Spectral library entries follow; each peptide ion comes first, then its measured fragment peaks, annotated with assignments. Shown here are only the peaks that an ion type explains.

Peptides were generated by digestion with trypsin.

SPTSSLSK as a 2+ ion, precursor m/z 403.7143
185.09 25 b2
234.14 38 y2
286.14 19 b3
394.71 39 precursor-H2O 2+
434.26 17 y4
521.29 66 y5
604.34 22 y6-H2O
622.34 100 y6
719.38 79 y7
Probability: 99%

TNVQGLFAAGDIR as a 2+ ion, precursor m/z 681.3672
86.09 12 Imm-L/I
120.08 25 Imm-F
198.08 12 b2-H2O
216.09 100 b2
285.15 25 int VQG
288.20 37 y2
315.16 25 b3
426.20 25 b4-NH3
460.25 37 y4
531.29 37 y5
585.30 25 y6-NH3
602.33 25 y6
613.32 25 b6
862.47 25 y8
1047.54 37 y10
Probability: 99%